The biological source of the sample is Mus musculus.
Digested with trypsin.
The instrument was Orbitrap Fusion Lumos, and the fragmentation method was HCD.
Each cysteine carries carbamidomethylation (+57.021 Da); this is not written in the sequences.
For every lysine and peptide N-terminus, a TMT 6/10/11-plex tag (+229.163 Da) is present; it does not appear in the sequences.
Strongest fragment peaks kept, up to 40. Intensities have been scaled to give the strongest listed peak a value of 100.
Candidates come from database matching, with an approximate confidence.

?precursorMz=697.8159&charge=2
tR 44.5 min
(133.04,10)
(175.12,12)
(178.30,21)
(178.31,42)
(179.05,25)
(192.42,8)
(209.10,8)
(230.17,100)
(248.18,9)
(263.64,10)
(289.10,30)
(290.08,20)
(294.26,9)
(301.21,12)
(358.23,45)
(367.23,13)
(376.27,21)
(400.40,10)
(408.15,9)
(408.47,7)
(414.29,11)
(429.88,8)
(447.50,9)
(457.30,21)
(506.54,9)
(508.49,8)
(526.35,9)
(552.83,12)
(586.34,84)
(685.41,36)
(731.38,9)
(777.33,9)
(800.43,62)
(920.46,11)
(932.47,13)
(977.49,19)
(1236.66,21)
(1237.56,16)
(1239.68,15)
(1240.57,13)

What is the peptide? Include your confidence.
QVEVDCQQC (confidence 0.99)

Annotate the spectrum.
133.04 immonium C(cam), 179.05 y1, 230.17 cleaved tag, 289.10 y2-H2O, 290.08 y2-NH3, 358.23 b1, 457.30 b2, 586.34 b3, 685.41 b4, 800.43 b5

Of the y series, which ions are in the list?
y1.

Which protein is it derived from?
Ras-related protein Rap-1A (Rap1a, P62835), residues 43 to 51 (other genes whose proteins hold it: 1).